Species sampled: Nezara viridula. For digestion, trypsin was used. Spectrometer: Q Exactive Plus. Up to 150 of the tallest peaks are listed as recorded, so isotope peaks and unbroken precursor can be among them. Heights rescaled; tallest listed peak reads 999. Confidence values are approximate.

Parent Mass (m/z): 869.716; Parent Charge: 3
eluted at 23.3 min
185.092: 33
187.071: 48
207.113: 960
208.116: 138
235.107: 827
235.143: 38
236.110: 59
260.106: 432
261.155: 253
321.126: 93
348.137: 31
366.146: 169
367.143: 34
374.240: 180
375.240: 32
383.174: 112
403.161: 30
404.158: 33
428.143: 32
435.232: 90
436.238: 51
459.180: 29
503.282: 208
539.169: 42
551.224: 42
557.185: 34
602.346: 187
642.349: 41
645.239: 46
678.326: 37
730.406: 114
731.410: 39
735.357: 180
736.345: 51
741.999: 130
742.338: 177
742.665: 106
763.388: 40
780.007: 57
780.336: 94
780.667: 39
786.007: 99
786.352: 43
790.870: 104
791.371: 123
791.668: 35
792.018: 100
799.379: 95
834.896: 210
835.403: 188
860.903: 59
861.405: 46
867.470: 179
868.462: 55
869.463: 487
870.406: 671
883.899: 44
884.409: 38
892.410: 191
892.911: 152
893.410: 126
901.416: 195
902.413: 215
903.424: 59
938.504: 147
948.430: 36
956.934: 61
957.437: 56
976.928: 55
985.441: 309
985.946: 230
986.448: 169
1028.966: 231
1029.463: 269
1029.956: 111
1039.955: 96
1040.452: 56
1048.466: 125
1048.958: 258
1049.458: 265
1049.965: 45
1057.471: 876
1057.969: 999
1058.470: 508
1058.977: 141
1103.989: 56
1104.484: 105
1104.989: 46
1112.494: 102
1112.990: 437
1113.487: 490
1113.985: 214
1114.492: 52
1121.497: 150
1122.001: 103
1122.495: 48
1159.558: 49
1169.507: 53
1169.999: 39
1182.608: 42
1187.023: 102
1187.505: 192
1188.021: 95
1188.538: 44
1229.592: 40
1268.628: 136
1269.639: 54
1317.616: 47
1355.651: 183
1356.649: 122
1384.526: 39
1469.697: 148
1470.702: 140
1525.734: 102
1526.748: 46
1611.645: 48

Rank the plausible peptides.
SFMQGSGEDAQNSSNEAHQVELNK (very high)

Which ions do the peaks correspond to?
y2+ 261.155
y3+ 374.240
y4+ 503.282
y5+ 602.346
y6+ 730.406
y7+ 867.470
y8+ 938.504
y11+ 1268.628
y12+ 1355.651
y12++ 678.326
y13+ 1469.697
y13++ 735.357
y14++ 799.379
y15++ 834.896
y16++ 892.410
y17++ 956.934
y18++ 985.441
y19++ 1028.966
y20++ 1057.471
y21++ 1121.497
y22++ 1187.023
b2+ 235.107
b3+ 366.146
b5+ 551.224
y14-NH3++ 790.870
y16-NH3++ 883.899
y17-NH3++ 948.430
y18-NH3++ 976.928
y20-H2O++ 1048.466
y20-NH3++ 1048.958
y21-H2O++ 1112.494
y21-NH3++ 1112.990
b3-H2O+ 348.137
a2+ 207.113
int(GE) 187.071
int(MQ) 260.106
int(MQGS) 404.158
a2+ M+1 208.116
b2+ M+1 236.110
y3+ M+1 375.240
y6+ M+1 731.410
y14-NH3++ M+1 791.371
y15++ M+1 835.403
y16++ M+1 892.911
y16++ M+2 893.410
y17++ M+1 957.437
y18++ M+1 985.946
y18++ M+2 986.448
y19++ M+1 1029.463
y19++ M+2 1029.956
y20-NH3++ M+1 1049.458
y20-NH3++ M+2 1049.965
y20++ M+1 1057.969
y20++ M+2 1058.470
y20++ M+3 1058.977
y21-NH3++ M+1 1113.487
y21-NH3++ M+2 1113.985
y21-NH3++ M+3 1114.492
y21++ M+1 1122.001
y21++ M+2 1122.495
y11+ M+1 1269.639
y12+ M+1 1356.649
y13+ M+1 1470.702